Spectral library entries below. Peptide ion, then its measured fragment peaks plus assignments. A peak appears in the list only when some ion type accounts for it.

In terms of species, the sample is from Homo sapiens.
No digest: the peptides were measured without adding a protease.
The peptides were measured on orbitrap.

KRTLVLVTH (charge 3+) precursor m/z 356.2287
Mz 74.061 Int 56 = imm(T)
Mz 84.081 Int 165 = imm(K-NH3)
Mz 86.097 Int 699 = imm(L/I)
Mz 110.072 Int 347 = imm(H)
Mz 129.066 Int 28 = y2^2
Mz 156.077 Int 903 = y1
Mz 185.116 Int 37 = b3-NH3^2
Mz 235.142 Int 60 = y4^2
Mz 239.114 Int 210 = y2-H2O
Mz 250.171 Int 41 = b4^2
Mz 257.124 Int 709 = y2
Mz 268.177 Int 50 = b2-NH3
Mz 285.207 Int 32 = b2
Mz 299.705 Int 17 = b5^2
Mz 338.182 Int 40 = y3-H2O
Mz 350.554 Int 18 = precursor-NH3^3
Mz 369.225 Int 90 = b3-NH3
Mz 451.268 Int 16 = y4-H2O
Mz 469.277 Int 359 = y4
Mz 469.793 Int 15 = y8^2
Mz 471.340 Int 283 = a4
Mz 482.309 Int 509 = b4-NH3
Mz 499.336 Int 116 = b4
Mz 568.349 Int 30 = y5
Mz 570.409 Int 999 = a5
Mz 581.377 Int 203 = b5-NH3
Mz 598.404 Int 133 = b5
Mz 683.494 Int 153 = a6
Mz 694.463 Int 21 = b6-NH3
Mz 711.486 Int 45 = b6
Mz 793.532 Int 12 = b7-NH3
ID confidence: almost certain

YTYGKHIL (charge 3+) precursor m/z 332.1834
Mz 74.061 Int 63 = imm(T)
Mz 86.097 Int 999 = imm(L/I)
Mz 132.102 Int 162 = y1
Mz 136.076 Int 847 = imm(Y)
Mz 237.123 Int 314 = a2
Mz 245.186 Int 38 = y2
Mz 265.119 Int 65 = b2
Mz 365.716 Int 67 = y6^2
Mz 382.246 Int 45 = y3
Mz 436.266 Int 86 = internal-GKHI
Mz 567.362 Int 205 = y5
Mz 831.474 Int 86 = y7
ID confidence: almost certain